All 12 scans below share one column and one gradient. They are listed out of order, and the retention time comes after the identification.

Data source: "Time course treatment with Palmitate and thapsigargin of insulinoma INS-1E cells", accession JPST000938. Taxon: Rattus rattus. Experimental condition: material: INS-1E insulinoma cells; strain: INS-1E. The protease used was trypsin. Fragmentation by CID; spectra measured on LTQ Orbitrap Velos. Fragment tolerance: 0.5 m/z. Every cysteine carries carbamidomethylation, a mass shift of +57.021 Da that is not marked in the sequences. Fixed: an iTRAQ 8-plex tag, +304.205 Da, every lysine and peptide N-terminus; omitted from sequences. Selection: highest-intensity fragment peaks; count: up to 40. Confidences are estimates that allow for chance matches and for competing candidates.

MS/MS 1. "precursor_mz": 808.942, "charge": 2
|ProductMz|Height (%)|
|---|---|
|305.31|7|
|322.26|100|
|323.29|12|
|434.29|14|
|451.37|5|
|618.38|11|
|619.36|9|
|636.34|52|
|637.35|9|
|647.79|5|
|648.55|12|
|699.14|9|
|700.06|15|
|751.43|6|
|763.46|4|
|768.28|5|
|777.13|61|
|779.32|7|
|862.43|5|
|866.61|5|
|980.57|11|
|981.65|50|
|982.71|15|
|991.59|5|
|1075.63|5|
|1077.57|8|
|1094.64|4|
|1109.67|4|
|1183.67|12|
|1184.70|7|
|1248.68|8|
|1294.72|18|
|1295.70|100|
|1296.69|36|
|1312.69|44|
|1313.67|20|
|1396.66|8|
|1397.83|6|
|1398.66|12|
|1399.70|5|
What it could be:
1) EKDQADFR | 98%
Annotation: 305.31 is y2-NH3, 322.26 is y2, 434.29 is b1, 618.38 is y5-H2O, 636.34 is y5, 637.35 is y5+i, 648.55 is b6²⁺, 751.43 is y6, 866.61 is b2, 981.65 is b3, 982.71 is b3+i, 1109.67 is b4, 1183.67 is y7, 1184.70 is y7+i, 1295.70 is b6, 1296.69 is b6+i
Retention time: 14.1 min

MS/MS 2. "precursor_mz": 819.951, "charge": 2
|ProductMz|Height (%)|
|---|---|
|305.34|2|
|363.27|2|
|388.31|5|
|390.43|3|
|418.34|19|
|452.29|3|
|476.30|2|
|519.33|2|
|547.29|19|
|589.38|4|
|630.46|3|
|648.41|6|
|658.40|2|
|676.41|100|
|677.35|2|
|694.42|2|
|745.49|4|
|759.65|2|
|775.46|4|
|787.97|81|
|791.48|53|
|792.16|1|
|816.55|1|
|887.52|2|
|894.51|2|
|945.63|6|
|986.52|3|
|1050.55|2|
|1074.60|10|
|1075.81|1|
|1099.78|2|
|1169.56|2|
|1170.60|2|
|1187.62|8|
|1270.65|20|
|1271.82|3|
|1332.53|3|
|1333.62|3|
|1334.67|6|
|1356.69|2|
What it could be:
1) M[Oxidation]IEEAGVIISTR | 99%
Annotation: 363.27 is y3, 452.29 is b1, 476.30 is y4, 547.29 is b2-H2O, 589.38 is y5, 676.41 is b3-H2O, 694.42 is b3, 745.49 is y7, 894.51 is b5, 945.63 is y9, 1050.55 is b7, 1074.60 is y10, 1187.62 is y11
Retention time: 46.3 min

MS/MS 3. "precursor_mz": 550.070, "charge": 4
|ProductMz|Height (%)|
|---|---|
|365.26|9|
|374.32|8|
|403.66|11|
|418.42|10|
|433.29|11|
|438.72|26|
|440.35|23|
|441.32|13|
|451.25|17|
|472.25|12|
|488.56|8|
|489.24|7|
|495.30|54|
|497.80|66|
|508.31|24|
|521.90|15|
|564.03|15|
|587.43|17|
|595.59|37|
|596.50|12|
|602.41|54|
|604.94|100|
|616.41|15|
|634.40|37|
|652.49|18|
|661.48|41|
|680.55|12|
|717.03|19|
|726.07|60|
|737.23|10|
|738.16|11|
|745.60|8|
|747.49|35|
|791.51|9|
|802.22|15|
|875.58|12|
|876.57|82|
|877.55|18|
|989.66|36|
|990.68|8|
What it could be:
1) IDTIEIITDRQSGK | 99%
Annotation: 403.66 is y8³⁺, 418.42 is b1, 440.35 is y5²⁺, 451.25 is y1, 497.80 is y6²⁺, 508.31 is y2, 595.59 is y3, 596.50 is y3+i, 602.41 is b8²⁺, 604.94 is y8²⁺, 616.41 is b3-H2O, 634.40 is b3, 652.49 is y9-H2O²⁺, 661.48 is y9²⁺, 717.03 is y10-H2O²⁺, 726.07 is y10²⁺, 738.16 is b10²⁺, 747.49 is b4, 802.22 is b11²⁺, 876.57 is b5, 877.55 is b5+i, 989.66 is b6, 990.68 is b6+i
Retention time: 49.9 min

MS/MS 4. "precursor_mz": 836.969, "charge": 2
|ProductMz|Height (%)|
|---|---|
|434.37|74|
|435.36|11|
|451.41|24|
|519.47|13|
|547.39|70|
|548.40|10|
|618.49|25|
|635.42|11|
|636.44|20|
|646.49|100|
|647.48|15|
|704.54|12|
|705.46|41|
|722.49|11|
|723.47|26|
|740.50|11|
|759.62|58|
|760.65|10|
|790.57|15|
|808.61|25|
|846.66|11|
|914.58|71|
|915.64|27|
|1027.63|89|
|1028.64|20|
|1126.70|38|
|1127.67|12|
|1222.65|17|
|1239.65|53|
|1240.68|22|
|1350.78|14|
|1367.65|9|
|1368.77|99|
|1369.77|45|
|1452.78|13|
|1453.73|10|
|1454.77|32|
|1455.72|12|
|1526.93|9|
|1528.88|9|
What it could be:
1) ELVLSSCEK | 99%
Annotation: 434.37 is b1, 435.36 is b1+i, 451.41 is y1, 519.47 is a2, 547.39 is b2, 548.40 is b2+i, 618.49 is a3, 646.49 is b3, 647.48 is b3+i, 722.49 is y3-H2O, 723.47 is y3-NH3, 740.50 is y3, 759.62 is b4, 760.65 is b4+i, 846.66 is b5, 914.58 is y5, 1027.63 is y6, 1028.64 is y6+i, 1126.70 is y7, 1127.67 is y7+i, 1222.65 is b8, 1239.65 is y8, 1240.68 is y8+i
Retention time: 39.7 min

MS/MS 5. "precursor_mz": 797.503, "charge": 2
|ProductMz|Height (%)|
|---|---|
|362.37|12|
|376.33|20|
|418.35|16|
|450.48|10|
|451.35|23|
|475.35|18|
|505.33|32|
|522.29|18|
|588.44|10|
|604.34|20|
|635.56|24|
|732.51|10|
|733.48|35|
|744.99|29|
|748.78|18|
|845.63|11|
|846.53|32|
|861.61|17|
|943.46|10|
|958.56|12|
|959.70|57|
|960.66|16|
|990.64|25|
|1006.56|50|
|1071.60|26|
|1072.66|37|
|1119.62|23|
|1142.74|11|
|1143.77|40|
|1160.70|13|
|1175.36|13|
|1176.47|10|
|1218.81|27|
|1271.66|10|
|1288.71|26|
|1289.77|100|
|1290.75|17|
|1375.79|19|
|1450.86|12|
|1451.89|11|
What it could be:
1) AEVELILAK | 99%
Annotation: 376.33 is b1, 451.35 is y1, 505.33 is b2, 522.29 is y2, 604.34 is b3, 635.56 is y3, 733.48 is b4, 846.53 is b5, 861.61 is y5, 959.70 is b6, 960.66 is b6+i, 990.64 is y6, 1072.66 is b7, 1143.77 is b8, 1218.81 is y8
Retention time: 51.1 min

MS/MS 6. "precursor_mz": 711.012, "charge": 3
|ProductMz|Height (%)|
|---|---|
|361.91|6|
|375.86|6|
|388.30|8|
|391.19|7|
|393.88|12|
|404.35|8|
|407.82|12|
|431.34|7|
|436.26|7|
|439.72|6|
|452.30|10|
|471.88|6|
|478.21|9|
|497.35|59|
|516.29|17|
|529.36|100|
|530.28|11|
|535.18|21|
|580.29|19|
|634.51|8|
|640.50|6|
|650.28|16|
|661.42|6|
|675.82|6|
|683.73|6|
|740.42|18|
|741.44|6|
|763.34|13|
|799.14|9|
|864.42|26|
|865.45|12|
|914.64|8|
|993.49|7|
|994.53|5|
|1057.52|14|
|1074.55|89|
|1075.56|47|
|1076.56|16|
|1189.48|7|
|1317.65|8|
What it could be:
1) M[Oxidation]QPHGADPLTLDECAR | 99%
Annotation: 388.30 is y3-H2O, 407.82 is b4²⁺, 436.26 is b5²⁺, 452.30 is b1, 471.88 is b6²⁺, 529.36 is b7²⁺, 535.18 is y4, 580.29 is b2, 634.51 is b9²⁺, 650.28 is y5, 675.82 is b10-H2O²⁺, 763.34 is y6, 799.14 is b12²⁺, 864.42 is y7, 865.45 is y7+i, 1057.52 is b7, 1074.55 is y9, 1075.56 is y9+i, 1189.48 is y10, 1317.65 is y12
Retention time: 35.6 min

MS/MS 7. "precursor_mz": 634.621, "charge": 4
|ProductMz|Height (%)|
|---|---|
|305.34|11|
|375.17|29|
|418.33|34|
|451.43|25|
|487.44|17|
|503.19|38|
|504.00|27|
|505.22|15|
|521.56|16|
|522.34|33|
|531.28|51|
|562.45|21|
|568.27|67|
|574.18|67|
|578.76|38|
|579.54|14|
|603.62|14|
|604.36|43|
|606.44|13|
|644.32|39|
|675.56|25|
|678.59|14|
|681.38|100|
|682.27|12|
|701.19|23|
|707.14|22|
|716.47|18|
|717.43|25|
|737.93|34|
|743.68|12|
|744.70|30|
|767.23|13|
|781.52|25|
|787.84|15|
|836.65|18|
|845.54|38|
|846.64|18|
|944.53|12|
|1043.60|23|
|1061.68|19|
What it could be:
1) IGELEQSLLLEKAQAER | 99%
Annotation: 375.17 is y3, 418.33 is b1, 503.19 is y4, 521.56 is y11³⁺, 531.28 is b7²⁺, 568.27 is y7²⁺, 574.18 is y5, 578.76 is b8-H2O²⁺, 604.36 is b3, 644.32 is b9²⁺, 681.38 is y9²⁺, 701.19 is b10²⁺, 717.43 is b4, 737.93 is y10²⁺, 781.52 is y11²⁺, 836.65 is y12-H2O²⁺, 845.54 is y12²⁺, 1043.60 is b7-H2O, 1061.68 is b7
Retention time: 57.7 min

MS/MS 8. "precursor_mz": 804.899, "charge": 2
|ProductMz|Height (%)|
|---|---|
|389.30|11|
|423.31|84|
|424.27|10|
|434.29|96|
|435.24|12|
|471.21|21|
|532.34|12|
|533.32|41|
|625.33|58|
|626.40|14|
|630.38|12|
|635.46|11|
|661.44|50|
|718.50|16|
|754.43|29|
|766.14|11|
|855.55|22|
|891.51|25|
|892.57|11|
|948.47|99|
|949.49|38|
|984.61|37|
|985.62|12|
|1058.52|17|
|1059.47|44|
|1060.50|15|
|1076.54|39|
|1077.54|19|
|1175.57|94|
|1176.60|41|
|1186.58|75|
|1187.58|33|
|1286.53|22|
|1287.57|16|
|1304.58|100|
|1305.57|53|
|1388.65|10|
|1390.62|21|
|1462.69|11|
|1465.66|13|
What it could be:
1) EVQGHESDTFR | 99%
Annotation: 423.31 is y3, 424.27 is y3+i, 434.29 is b1, 435.24 is b1+i, 533.32 is b2, 625.33 is y5, 626.40 is y5+i, 661.44 is b3, 718.50 is b4, 754.43 is y6, 855.55 is b5, 891.51 is y7, 892.57 is y7+i, 948.47 is y8, 949.49 is y8+i, 984.61 is b6, 985.62 is b6+i, 1058.52 is y9-H2O, 1059.47 is y9-NH3, 1060.50 is y9-NH3+i, 1076.54 is y9, 1077.54 is y9+i, 1175.57 is y10, 1176.60 is y10+i, 1186.58 is b8, 1187.58 is b8+i
Retention time: 14.6 min

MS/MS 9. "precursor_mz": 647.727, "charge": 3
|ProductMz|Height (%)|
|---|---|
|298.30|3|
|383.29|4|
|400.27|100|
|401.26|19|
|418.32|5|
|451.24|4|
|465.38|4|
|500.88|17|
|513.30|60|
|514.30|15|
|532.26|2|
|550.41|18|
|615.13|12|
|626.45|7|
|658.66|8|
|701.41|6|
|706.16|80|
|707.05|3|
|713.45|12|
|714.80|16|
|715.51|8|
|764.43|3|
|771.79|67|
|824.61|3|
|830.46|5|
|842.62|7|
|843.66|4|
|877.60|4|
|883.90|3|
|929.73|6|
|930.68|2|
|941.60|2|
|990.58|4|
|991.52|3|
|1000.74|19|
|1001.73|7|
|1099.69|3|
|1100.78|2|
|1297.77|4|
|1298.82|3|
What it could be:
1) ILGIEVAVESLLPGAR | 99%
Annotation: 383.29 is y4-NH3, 400.27 is y4, 401.26 is y4+i, 418.32 is b1, 500.88 is b7²⁺, 513.30 is y5, 514.30 is y5+i, 550.41 is b8²⁺, 615.13 is b9²⁺, 626.45 is y6, 658.66 is b10²⁺, 701.41 is b4, 706.16 is y14²⁺, 713.45 is y7, 714.80 is b11²⁺, 771.79 is b12²⁺, 830.46 is b5, 842.62 is y8, 843.66 is y8+i, 929.73 is b6, 930.68 is b6+i, 941.60 is y9, 1000.74 is b7, 1001.73 is b7+i, 1099.69 is b8, 1100.78 is b8+i, 1297.77 is b10-H2O, 1298.82 is b10-H2O+i
Retention time: 75.9 min

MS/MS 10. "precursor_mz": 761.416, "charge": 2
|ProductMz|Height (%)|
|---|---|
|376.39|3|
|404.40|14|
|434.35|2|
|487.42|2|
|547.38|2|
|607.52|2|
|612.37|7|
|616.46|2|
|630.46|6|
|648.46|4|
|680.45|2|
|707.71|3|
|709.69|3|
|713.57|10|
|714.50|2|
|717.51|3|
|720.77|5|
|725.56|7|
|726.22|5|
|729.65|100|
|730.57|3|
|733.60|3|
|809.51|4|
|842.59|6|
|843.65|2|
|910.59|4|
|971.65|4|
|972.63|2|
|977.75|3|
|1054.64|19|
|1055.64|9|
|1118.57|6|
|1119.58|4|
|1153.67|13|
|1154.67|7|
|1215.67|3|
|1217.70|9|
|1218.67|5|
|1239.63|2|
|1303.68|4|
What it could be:
1) VM[Oxidation]EETPNILR | 99%
Annotation: 376.39 is a1, 404.40 is b1, 680.45 is b3, 713.57 is y6, 714.50 is y6+i, 809.51 is b4, 842.59 is y7, 843.65 is y7+i, 910.59 is b5, 971.65 is y8, 972.63 is y8+i, 1118.57 is y9, 1119.58 is y9+i, 1217.70 is b8-NH3, 1218.67 is b8-NH3+i
Retention time: 41.6 min

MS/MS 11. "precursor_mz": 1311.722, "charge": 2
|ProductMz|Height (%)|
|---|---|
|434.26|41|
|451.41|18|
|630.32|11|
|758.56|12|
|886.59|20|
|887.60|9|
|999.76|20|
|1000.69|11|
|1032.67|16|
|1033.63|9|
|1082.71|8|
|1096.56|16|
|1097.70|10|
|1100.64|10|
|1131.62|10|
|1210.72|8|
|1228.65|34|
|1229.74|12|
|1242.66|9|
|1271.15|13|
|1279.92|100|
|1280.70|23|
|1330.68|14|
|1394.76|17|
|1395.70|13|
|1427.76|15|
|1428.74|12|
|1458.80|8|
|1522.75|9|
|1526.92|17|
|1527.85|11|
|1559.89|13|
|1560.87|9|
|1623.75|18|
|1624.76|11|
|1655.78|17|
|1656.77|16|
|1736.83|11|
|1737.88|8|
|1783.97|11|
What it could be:
1) EPVQQLTQAQVEQM[Oxidation]QLK | 99%
Annotation: 434.26 is b1, 451.41 is y1, 630.32 is b3, 758.56 is b4, 886.59 is b5, 887.60 is b5+i, 999.76 is b6, 1000.69 is b6+i, 1082.71 is b7-H2O, 1096.56 is y6, 1097.70 is y6+i, 1100.64 is b7, 1210.72 is b8-H2O, 1228.65 is b8, 1229.74 is b8+i, 1394.76 is y9, 1395.70 is y9+i, 1427.76 is b10, 1428.74 is b10+i, 1522.75 is y10, 1526.92 is b11, 1527.85 is b11+i, 1623.75 is y11, 1624.76 is y11+i, 1655.78 is b12, 1656.77 is b12+i, 1736.83 is y12, 1737.88 is y12+i, 1783.97 is b13
Retention time: 43.8 min

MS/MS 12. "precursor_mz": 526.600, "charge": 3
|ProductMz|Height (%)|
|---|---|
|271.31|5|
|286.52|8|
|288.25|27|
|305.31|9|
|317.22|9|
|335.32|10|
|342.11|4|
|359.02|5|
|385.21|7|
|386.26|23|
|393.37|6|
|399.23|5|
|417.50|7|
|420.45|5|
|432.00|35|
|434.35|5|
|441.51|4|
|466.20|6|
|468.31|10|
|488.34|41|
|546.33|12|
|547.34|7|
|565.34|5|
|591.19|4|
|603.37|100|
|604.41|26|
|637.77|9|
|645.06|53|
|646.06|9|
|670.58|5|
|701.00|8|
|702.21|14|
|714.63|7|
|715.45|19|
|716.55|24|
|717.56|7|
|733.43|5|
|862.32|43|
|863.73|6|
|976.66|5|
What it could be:
1) YSCFLGEELR | 99%
Annotation: 271.31 is y2-NH3, 288.25 is y2, 359.02 is y6²⁺, 399.23 is y3-H2O, 432.00 is y7²⁺ or b4²⁺, 468.31 is b1, 488.34 is b5²⁺, 546.33 is y4, 603.37 is y5, 604.41 is y5+i, 702.21 is b9²⁺, 715.45 is b3, 716.55 is y6, 717.56 is y6+i, 862.32 is b4
Retention time: 50.9 min